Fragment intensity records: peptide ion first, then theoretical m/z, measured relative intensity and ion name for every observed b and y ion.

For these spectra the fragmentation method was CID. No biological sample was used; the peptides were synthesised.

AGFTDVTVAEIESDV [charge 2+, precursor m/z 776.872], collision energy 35
233.1132 10 y2
320.1452 20 y3
377.1819 10 b4
449.1878 30 y4
492.2089 30 b5
562.2719 110 y5
591.2773 110 b6
691.3145 210 y6
692.3250 80 b7
762.3516 999 y7
791.3934 460 b8
861.4200 50 y8
862.4305 140 b9
962.4677 80 y9
991.4731 100 b10
1061.5361 30 y10
1104.5571 60 b11
1176.5630 30 y11
1233.5997 40 b12

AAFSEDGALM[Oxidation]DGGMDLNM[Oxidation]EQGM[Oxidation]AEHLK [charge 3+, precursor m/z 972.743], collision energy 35
372.6891 20 y6^2
377.1819 40 b4
397.2558 40 y3
401.1998 10 y7^2
465.2291 30 y8^2
506.2245 40 b5
526.2984 20 y4
529.7504 30 y9^2
597.3355 80 y5
603.2681 90 y10^2
621.2515 120 b6
660.2896 200 y11^2
678.2729 80 b7
716.8316 160 y12^2
744.3709 70 y6
749.3101 120 b8
774.3451 170 y13^2
801.3923 130 y7
839.8653 100 y14^2
862.3941 190 b9
868.3760 80 y15^2
896.8868 130 y16^2
929.4509 110 y8
954.4003 629 y17^2
1009.4295 70 b10
1027.9180 849 y18^2
1058.4935 30 y9
1084.4600 999 y19^2
1119.9785 350 y20^2
1124.4564 60 b11
1148.4893 769 y21^2
1181.4779 30 b12
1206.0027 829 y22^2
1238.4994 60 b13
1270.5240 450 y23^2
1314.0400 719 y24^2
1319.5719 60 y11
1369.5399 40 b14
1385.5586 30 b26^2
1387.5742 110 y25^2
1432.6559 40 y12
1484.5668 20 b15
1597.6509 30 b16
1711.6938 40 b17
1858.7292 10 b18

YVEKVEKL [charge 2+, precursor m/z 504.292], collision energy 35
260.1969 114 y2
260.6419 10 b4^2
263.1390 458 b2
373.2263 62 y6^2
389.2395 73 y3
392.1816 73 b3
422.7606 135 y7^2
438.7449 312 b7^2
488.3079 135 y4
520.2766 42 b4
616.4028 229 y5
619.3450 104 b5
745.4454 999 y6
748.3876 281 b6
844.5139 83 y7
876.4825 94 b7

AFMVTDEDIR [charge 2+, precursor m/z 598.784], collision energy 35
175.1190 30 y1
219.1128 190 b2
288.2030 270 y2
350.1533 360 b3
403.2299 80 y3
449.2217 360 b4
489.7317 360 y8^2
532.2725 190 y4
550.2694 170 b5
563.2659 40 y9^2
647.2995 350 y5
665.2963 50 b6
748.3472 999 y6
794.3389 30 b7
847.4156 549 y7
909.3658 140 b8
978.4561 360 y8
1022.4500 90 b9

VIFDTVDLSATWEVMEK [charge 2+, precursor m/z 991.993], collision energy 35
360.2282 30 b3
407.1959 200 y3
475.2551 40 b4
506.2643 160 y4
540.7551 10 y9^2
576.3028 110 b5
635.3069 240 y5
654.8107 20 y11^2
675.3712 220 b6
704.3448 20 y12^2
754.8687 20 y13^2
790.3981 270 b7
821.3862 430 y6
885.9164 420 y15^2
903.4822 390 b8
922.4339 450 y7
942.4584 80 y16^2
1061.5514 70 b10
1080.5031 999 y9
1162.5990 150 b11
1193.5870 290 y10
1308.6140 719 y11
1348.6783 30 b12
1407.6825 180 y12
1477.7209 130 b13
1508.7301 60 y13
1576.7893 150 b14
1623.7571 40 y14
1707.8298 40 b15
1770.8254 50 y15
1836.8724 50 b16

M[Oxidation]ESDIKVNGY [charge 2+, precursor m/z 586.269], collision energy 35
182.0812 111 y1
239.1026 89 y2
277.0853 244 b2
347.2001 11 y6^2
353.1456 55 y3
364.1173 78 b3
404.7136 78 y7^2
452.2140 44 y4
467.2209 55 b8^2
479.1442 155 b4
495.7317 999 b9^2
512.7509 11 y9^2
580.3090 166 y5
592.2283 100 b5
693.3930 144 y6
720.3232 44 b6
808.4199 200 y7
819.3917 133 b7
895.4520 466 y8
933.4346 111 b8
990.4561 111 b9
1024.4945 22 y9

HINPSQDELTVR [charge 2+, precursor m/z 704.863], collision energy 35
251.1503 240 b2
274.1874 10 y2
365.1932 70 b3
375.2350 20 y3
488.3191 50 y4
522.7697 90 y9^2
579.7911 30 y10^2
617.3617 150 y5
636.3331 20 y11^2
677.3365 20 b6
732.3887 40 y6
792.3635 110 b7
860.4472 20 y7
921.4061 40 b8
947.4792 50 y8
1034.4901 20 b9
1044.5320 689 y9
1158.5750 999 y10
1234.6062 20 b11
1271.6591 60 y11

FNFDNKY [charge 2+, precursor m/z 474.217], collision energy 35
182.0812 230 y1
262.1186 569 b2
310.1761 30 y2
343.6609 40 y5^2
383.6796 80 b6^2
400.6823 30 y6^2
409.1870 120 b3
424.2191 200 y3
524.2140 90 b4
539.2460 260 y4
638.2569 30 b5
686.3144 999 y5
766.3519 170 b6
800.3574 90 y6

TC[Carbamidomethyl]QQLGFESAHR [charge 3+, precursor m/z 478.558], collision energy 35
175.1190 35 y1
235.6271 35 y4^2
262.0856 212 b2
300.1484 35 y5^2
312.1779 82 y2
373.6826 106 y6^2
383.2150 94 y3
390.1442 35 b3
402.1934 153 y7^2
458.7354 588 y8^2
470.2470 411 y4
518.2028 129 b4
522.7647 141 y9^2
586.7940 999 y10^2
599.2896 223 y5
630.2773 47 b11^2
631.2868 94 b5
666.8093 176 y11^2
688.3083 165 b6
746.3580 59 y6
803.3795 94 y7
835.3767 35 b7
916.4636 24 y8

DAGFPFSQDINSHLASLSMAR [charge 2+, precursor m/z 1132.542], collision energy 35
464.2286 70 y4
577.3126 40 y5
664.3447 130 y6
722.3144 20 b7
735.3818 190 y7
815.4043 80 y15^2
848.4658 120 y8
850.3730 20 b8
888.9385 20 y16^2
937.4649 999 y17^2
965.4000 30 b9
985.5248 110 y9
1010.9991 100 y18^2
1039.5099 230 y19^2
1072.5568 110 y10
1075.0284 460 y20^2
1078.4840 30 b10
1186.5997 200 y11
1192.5270 10 b11
1279.5590 20 b12
1299.6838 150 y12
1414.7107 130 y13
1416.6179 70 b13
1529.7019 100 b14
1542.7693 60 y14
1600.7390 90 b15
1629.8013 80 y15
1687.7711 10 b16
1776.8698 20 y16
1800.8551 50 b17
1873.9225 90 y17